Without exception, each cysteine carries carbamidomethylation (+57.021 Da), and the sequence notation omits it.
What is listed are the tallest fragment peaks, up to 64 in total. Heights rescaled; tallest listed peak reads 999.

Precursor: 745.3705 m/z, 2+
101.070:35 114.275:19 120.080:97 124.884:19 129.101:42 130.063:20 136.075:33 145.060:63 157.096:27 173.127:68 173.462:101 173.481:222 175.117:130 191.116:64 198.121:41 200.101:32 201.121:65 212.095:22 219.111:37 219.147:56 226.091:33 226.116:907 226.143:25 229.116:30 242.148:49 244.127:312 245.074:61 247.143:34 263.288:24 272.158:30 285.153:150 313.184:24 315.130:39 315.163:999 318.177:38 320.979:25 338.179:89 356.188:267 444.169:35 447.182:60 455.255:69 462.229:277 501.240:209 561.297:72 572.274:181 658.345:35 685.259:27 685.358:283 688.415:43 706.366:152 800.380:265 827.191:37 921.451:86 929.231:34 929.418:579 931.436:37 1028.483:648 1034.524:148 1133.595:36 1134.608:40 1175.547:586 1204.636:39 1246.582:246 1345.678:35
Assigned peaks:
* 120.080 = F immonium
* 136.075 = Y immonium
* 145.060 = b1
* 175.117 = y1
* 191.116 = int. AF-CO
* 201.121 = int. VE-CO
* 219.111 = int. AF
* 219.147 = int. FV-CO
* 226.116 = b2-H2O
* 229.116 = int. VE
* 244.127 = b2
* 245.074 = int. ED
* 247.143 = int. FV
* 315.163 = b3
* 318.177 = int. VAF
* 338.179 = y2
* 462.229 = b4
* 501.240 = y3
* 561.297 = b5
* 572.274 = y4
* 685.358 = y5
* 800.380 = y6
* 929.418 = y7
* 1028.483 = y8
Matches:
- (carb)-TVAFVEDLAYYR | 0.90
Modified residues: carbamylation on the N-terminus
Calculated monoisotopic mass: 1488.7249 Da
Backbone bonds with an ion: 11 of 11
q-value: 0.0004
Species: Labeo rohita
Residues the ladder does not order: none

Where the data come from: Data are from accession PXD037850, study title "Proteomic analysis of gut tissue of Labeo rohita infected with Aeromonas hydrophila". The analysed material came from Labeo rohita. SDS lysis, FASP trypsin digestion, C18 tip cleanup; 1 ug peptides on Easy-nLC 1200 with Orbitrap Fusion, 120 min gradient, DDA, label-free quantification. Digestion enzyme: trypsin. MS/MS on Orbitrap Fusion, fragmentation by HCD.